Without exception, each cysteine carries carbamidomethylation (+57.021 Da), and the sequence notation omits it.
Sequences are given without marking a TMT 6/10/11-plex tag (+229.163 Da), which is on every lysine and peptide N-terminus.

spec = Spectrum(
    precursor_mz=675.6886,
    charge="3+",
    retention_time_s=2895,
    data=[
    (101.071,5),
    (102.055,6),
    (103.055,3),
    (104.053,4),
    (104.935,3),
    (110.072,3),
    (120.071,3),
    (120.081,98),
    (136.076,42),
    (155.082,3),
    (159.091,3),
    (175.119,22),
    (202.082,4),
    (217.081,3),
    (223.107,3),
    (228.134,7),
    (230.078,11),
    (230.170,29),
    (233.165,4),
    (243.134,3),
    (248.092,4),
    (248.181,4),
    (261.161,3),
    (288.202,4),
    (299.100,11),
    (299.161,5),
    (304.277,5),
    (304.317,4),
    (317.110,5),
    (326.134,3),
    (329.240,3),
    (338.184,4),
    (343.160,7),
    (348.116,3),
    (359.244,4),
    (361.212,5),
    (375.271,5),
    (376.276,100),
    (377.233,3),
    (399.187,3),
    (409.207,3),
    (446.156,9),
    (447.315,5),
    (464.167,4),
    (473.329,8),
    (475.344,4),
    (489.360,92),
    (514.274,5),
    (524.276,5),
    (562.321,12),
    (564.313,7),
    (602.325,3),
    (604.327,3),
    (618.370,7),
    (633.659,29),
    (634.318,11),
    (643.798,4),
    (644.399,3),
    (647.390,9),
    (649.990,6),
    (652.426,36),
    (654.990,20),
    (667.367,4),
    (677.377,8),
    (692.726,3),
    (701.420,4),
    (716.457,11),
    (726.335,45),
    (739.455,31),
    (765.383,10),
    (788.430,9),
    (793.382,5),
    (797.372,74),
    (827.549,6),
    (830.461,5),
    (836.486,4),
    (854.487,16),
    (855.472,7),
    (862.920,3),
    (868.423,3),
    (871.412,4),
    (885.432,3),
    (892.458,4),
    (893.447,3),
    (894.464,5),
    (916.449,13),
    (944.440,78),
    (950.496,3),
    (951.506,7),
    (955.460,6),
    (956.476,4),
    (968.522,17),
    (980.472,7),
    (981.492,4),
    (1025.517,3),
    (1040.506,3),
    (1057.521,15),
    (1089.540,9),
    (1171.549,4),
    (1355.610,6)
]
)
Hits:
* MYSDAFLNDSYLK - very strong
Mods: only the fixed ones
Chemical formula: C87[13C]8H143N17[15N]2O27S
Calculated monoisotopic mass: 2024.0331 Da
Share of listed intensity explained: 66%
Backbone bonds with an ion: 11 of 12
Measured neutral mass: 2024.044 Da
Interpreted peaks: 104.05 imm(M), 120.08 imm(F), 136.08 imm(Y), 202.08 int(ND-CO), 228.13 int(LN), 230.08 int(ND), 230.17 whole tag, 233.17 int(FL-CO), 261.16 int(FL), 299.10 int(NDS-H2O), 317.11 int(NDS), 343.16 int(LND), 359.24 y1-NH3, 361.21 b1, 376.28 y1, 489.36 y2, 524.28 b2, 652.43 y3, 726.34 b4, 739.46 y4, 797.37 b5, 836.49 y5-H2O, 854.49 y5, 916.45 a6, 944.44 b6, 951.51 y6-NH3, 968.52 y6, 1057.52 b7, 1171.55 b8, 1355.61 b10-H2O

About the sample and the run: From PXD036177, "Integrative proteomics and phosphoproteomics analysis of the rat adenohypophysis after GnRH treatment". Source species: Rattus norvegicus. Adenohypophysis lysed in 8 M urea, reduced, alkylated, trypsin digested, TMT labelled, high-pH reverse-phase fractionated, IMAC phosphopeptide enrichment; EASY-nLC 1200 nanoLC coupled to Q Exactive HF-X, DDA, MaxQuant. The proteins had been digested by trypsin. How were the ions fragmented? By HCD.